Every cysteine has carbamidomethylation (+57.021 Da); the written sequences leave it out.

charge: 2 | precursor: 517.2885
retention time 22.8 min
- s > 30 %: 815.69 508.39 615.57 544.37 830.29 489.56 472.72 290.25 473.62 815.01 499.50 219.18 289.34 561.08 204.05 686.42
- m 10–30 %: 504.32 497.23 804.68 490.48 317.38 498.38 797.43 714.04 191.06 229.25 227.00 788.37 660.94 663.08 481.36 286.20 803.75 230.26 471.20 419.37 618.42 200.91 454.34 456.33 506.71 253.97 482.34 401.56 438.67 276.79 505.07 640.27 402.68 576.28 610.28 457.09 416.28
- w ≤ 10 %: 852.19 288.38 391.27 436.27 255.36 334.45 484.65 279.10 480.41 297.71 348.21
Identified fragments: a2 (191.06), y2 (204.05), b2 (219.18), y3 (317.38), b3 (348.21), a4 (391.27), y4 (416.28), b4 (419.37), p-H2O++ (508.39), y6 (544.37), y7 (615.57), b7 (618.42), y8 (686.42), y9 (815.69), b9 (830.29)
Putative peptide: FAEAAAGVLGK
Confidence: 99%
PTMs: none
Intensity explained: 37%
Cleavages seen: 7 of 10
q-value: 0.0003

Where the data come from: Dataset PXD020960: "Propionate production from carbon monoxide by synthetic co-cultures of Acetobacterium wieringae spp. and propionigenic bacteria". Organisms in this study: Acetobacterium wieringae and Anaerotignum neopropionicum DSM 3847. Sample conditions: strain: Acetobacterium wieringae strain JM + Anaerotignum neopropionicum DSM 3847; material: cell pellet; treatment: carbon monoxide with 20 mM acetate; medium: basal medium with 1 mM formate, 0.1 g/L yeast extract, 20 mM acetate, CO/N2/CO2 (50:30:20) headspace; time: day 4; extract: SDS lysate, in-gel trypsin digest; fraction: gel slice 1. Digestion was done with trypsin. The peptide ions were fragmented by CID; the mass spectrometer was LTQ Orbitrap. Fragment masses are of low resolution, good to about 0.5 m/z.